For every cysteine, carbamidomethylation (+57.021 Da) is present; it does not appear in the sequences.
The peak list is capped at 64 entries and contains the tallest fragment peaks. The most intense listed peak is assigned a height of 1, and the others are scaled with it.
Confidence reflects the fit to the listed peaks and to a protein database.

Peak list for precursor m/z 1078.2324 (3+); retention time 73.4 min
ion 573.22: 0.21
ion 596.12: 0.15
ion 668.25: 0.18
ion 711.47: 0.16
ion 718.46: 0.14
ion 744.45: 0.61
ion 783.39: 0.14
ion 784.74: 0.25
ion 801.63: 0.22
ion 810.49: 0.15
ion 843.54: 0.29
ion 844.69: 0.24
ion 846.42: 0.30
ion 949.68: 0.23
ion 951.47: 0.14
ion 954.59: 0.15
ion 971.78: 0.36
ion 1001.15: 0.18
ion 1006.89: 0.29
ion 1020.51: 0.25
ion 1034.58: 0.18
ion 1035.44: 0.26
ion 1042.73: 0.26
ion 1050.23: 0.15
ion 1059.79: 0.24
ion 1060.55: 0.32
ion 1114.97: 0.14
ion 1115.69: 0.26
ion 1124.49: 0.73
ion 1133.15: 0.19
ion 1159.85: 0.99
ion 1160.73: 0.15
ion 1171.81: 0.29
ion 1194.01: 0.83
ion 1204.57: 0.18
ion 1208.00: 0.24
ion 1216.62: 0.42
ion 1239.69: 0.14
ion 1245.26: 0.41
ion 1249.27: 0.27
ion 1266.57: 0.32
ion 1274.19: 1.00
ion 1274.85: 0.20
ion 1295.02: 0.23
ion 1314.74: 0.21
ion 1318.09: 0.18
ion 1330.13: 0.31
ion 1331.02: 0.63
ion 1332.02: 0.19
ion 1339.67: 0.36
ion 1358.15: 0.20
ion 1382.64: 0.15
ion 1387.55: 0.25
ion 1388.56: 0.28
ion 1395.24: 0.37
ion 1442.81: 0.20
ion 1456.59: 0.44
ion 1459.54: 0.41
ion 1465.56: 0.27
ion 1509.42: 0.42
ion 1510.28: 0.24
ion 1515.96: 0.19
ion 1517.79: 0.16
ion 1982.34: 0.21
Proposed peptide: TLTGAELDLAEAQ[+0.9840]QQIQHLEAQVVEVLER
Confidence: weak, 50%
Other candidates: TLTGAELDLAEAQQ[+0.9840]QIQHLEAQVVEVLER (very weak, 20%); TLTGAELDLAEAQQQIQ[+0.9840]HLEAQVVEVLER (very weak, 10%); TLTGAELDLAEAQQQ[+0.9840]IQHLEAQVVEVLER (very weak, 10%)
The peaks do not settle the modification site.
Species: Rattus norvegicus
Identified fragments (best match): b6 = 573.22, y12++ = 711.47, y6 = 744.45, b8-H2O = 783.39, b8 = 801.63, y7 = 843.54, y8-NH3 or y25+++ = 954.59, y8 = 971.78, y9 = 1042.73, y18++ = 1060.55, y19-H2O++ = 1115.69, y19++ = 1124.49, y20++ = 1159.85, y10 = 1171.81, y21++ = 1216.62, b23++ = 1245.26, y22++ = 1274.19, b24++ = 1295.02, b13 = 1314.74, y23++ = 1331.02, y24++ = 1395.24, b14 = 1442.81, b27-H2O++ = 1456.59, y26++ = 1459.54, b27++ = 1465.56

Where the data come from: The analysed material came from Rattus norvegicus. The study tests whether topical eye drops of DHED, a retina-targeted prodrug of 17β-estradiol, protect visual function and the retinal proteome after optic nerve crush in ovariectomized middle-aged female Brown Norway rats. Retinas from crushed and contralateral eyes of sham-operated rats, crushed eyes of ovariectomized rats given DHED or vehicle, and retinas of young intact females as a reference were analysed by label-free shotgun proteomics. Sample details: strain: Brown Norway; material: retina. Digestion: trypsin. Spectrometer: LTQ Orbitrap Velos. Low-resolution MS/MS; allow 0.5 m/z on fragment masses.